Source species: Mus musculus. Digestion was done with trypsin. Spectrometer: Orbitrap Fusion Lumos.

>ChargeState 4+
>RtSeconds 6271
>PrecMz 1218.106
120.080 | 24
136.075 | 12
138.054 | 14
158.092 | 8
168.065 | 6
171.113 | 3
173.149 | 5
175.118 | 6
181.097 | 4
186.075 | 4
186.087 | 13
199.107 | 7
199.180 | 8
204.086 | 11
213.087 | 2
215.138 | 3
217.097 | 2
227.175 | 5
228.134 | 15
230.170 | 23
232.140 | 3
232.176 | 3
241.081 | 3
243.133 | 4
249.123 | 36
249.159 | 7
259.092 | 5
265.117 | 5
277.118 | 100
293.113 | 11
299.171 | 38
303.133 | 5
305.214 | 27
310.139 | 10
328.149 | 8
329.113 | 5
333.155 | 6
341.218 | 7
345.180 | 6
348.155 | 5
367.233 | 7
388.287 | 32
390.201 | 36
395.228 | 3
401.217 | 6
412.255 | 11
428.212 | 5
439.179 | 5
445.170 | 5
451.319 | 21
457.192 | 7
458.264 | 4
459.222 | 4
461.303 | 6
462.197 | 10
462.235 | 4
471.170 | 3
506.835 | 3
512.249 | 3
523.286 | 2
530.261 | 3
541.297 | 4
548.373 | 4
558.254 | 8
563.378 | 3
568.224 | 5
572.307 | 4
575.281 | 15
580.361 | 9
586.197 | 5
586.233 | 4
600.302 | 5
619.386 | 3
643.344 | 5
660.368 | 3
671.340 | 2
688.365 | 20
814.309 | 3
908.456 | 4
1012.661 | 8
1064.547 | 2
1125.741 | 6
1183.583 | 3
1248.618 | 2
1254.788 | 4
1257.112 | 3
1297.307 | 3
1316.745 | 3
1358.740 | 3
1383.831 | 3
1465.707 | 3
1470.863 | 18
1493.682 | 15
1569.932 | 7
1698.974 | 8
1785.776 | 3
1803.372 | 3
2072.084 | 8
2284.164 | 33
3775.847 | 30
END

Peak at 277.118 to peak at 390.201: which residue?
The separation is 113.083, consistent with leucine or isoleucine (L/I) at residue mass 113.084.

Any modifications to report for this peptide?
Yes (carbamidomethylation on C15, a TMTpro tag on K18, a TMTpro tag on K30 and a TMTpro tag on K32).

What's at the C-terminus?
That is lysine (K).

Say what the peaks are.
120.080: immonium F | 136.075: immonium Y | 158.092: internal NA-CO | 171.113: internal PT-CO | 181.097: internal PT-H2O | 186.087: internal NA | 199.107: internal PT | 199.180: internal II-CO | 213.087: internal PD | 215.138: internal EI-CO | 227.175: internal II | 228.134: internal IN | 241.081: internal EE-H2O | 243.133: internal EI | 249.123: a2+ | 259.092: internal EE | 265.117: internal YE-CO | 277.118: b2+ | 293.113: internal YE | 299.171: internal INA | 305.214: cleaved tag | 310.139: internal EPT-H2O | 328.149: internal EPT | 341.218: internal IIN | 390.201: b3+ | 412.255: internal IINA | 451.319: y1+ | 457.192: internal EPTE | 462.235: internal NAIY | 471.170: internal PDEE | 506.835: y3++ | 563.378: y4++ | 580.361: y2+ | 586.197: internal PDEED | 586.233: internal PTEEE | 600.302: b5-NH3+ | 619.386: y5-NH3++ | 660.368: a6+ | 671.340: b6-NH3+ | 688.365: b6+ | 908.456: internal C[Carbamidomethyl]EWK[TMTpro] | 1012.661: y3+ | 1064.547: y18+++ | 1125.741: y4+ | 1254.788: y5+ | 1358.740: y15++ | 1383.831: y6+ | 1470.863: y7+ | 1569.932: y8+ | 1698.974: y9+ | 2072.084: y12+ | 2284.164: y14+

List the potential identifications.
1. FEIINAIYEPTEEEC[Carbamidomethyl]EWK[TMTpro]PDEEDEVSEELK[TMTpro]EK[TMTpro] | 99%